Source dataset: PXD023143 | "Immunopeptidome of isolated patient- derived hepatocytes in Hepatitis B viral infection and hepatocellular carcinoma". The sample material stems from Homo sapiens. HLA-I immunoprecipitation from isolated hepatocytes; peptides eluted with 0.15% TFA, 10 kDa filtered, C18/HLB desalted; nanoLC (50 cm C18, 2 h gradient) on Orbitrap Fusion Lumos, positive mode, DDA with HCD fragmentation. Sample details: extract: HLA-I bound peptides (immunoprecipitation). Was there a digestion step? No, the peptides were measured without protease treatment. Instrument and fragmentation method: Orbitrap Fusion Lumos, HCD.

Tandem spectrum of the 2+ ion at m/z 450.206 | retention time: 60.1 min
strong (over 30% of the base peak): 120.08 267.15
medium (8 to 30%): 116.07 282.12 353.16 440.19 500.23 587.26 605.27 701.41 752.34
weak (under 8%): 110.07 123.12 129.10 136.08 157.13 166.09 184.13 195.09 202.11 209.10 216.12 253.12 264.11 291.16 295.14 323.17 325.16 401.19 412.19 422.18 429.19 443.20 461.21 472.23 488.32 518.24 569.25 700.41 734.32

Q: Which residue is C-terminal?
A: Phenylalanine [F].

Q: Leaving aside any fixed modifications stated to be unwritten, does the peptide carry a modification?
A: Nope.

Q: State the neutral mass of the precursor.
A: With 1.00728 as the proton mass, (m/z − 1.00728) × 2 = 898.397 Da.

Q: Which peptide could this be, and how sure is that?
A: FFSGHASF
Assignment confidence: 0.99

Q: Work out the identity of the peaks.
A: 120.08 -> immonium F | 267.15 -> a2+ | 353.16 -> int SGHA | 282.12 -> int SGH | 605.27 -> y6+ | 752.34 -> y7+ | 587.26 -> y6-H2O+ | 500.23 -> y5-H2O+ | 110.07 -> immonium H | 209.10 -> int HA | 166.09 -> y1+ | 461.21 -> y4+ | 734.32 -> b7+ | 429.19 -> int FSGH | 264.11 -> int SGH-H2O | 518.24 -> y5+ | 253.12 -> y2+ | 295.14 -> b2+ | 195.09 -> int GH | 443.20 -> y4-H2O+

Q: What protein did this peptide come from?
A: Phospholipid phosphatase 3 (PLPP3, O14495), residues 195 to 202.

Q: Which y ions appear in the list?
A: y1, y2, y4, y5, y6 and y7.

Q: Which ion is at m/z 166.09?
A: m/z 166.09, ion y1+, the last residue (F), charge 1+.